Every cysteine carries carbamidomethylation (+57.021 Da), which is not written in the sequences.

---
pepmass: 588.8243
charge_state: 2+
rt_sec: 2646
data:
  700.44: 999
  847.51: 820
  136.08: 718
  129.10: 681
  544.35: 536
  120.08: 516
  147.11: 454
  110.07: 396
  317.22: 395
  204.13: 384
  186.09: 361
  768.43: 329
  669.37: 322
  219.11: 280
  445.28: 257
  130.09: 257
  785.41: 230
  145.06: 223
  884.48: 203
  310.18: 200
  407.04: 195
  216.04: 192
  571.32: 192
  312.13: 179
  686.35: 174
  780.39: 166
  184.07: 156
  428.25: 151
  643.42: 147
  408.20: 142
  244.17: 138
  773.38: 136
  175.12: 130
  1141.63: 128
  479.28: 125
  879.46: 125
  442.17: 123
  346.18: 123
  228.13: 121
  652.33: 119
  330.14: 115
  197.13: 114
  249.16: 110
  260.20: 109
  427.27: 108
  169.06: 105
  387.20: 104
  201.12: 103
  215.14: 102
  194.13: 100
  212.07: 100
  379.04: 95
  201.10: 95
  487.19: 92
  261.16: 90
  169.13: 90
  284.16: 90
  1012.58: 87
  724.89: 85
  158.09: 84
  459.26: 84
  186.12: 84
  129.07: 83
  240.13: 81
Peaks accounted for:
| m/z | ion |
|---|---|
| 120.08 | imm. F |
| 129.10 | y1-H2O+ |
| 130.09 | y1-NH3+ |
| 145.06 | b2+ |
| 147.11 | y1+ |
| 158.09 | int(GQ-CO) |
| 184.07 | b3-H2O+ |
| 186.09 | int(GQ) |
| 186.12 | y2-H2O+ |
| 204.13 | y2+ |
| 228.13 | int(VQ) |
| 312.13 | b4-H2O+ |
| 317.22 | y3+ |
| 330.14 | b4+ |
| 427.27 | y4-H2O+ |
| 428.25 | y4-NH3+ |
| 445.28 | y4+ |
| 544.35 | y5+ |
| 643.42 | y6+ |
| 700.44 | y7+ |
| 847.51 | y8+ |
Best hit: GSGQFGVVQLGK 99%
Mods: none; Monoisotopic mass: 1175.6299 Da; Explained intensity: 51%; Cleavages seen: 9 of 11

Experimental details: The sample was sourced from Homo sapiens. Note that fragmentation was by HCD.